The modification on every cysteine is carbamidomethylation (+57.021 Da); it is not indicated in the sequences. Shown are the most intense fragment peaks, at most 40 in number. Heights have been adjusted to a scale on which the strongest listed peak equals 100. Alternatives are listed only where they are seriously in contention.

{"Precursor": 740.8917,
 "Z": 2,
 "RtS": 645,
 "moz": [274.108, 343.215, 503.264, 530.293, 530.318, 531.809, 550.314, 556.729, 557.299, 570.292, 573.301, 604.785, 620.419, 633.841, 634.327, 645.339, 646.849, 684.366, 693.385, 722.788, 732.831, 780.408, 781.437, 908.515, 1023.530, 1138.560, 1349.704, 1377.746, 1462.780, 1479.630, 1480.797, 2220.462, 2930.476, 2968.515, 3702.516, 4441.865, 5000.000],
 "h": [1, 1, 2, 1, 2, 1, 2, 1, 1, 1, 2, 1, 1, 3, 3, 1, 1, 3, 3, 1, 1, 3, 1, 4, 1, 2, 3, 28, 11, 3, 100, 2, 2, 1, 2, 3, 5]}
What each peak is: {"y7": 780.408, "b6-17": 684.366, "y12-18": 1349.704, "y9-18^2+": 503.264, "y10": 1138.560, "y9": 1023.530}
ID: LTKDDKSYGVAQR, 0.90
Modified residues: none; Theoretical neutral mass: 1479.7682 Da; Cleavages seen: 3 of 12; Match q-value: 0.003; Species: Arabidopsis thaliana; Neutral mass: 1479.769 Da

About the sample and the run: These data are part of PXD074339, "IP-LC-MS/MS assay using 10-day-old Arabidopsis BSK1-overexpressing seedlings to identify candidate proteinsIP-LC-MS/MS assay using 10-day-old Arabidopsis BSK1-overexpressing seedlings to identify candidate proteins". The sample originates from Arabidopsis thaliana. Conditions of this sample: material: seedlings; time: 10 days; extract: anti-GFP immunoprecipitation. Digested with trypsin. Instrument = timsTOF Pro; fragmentation = CID.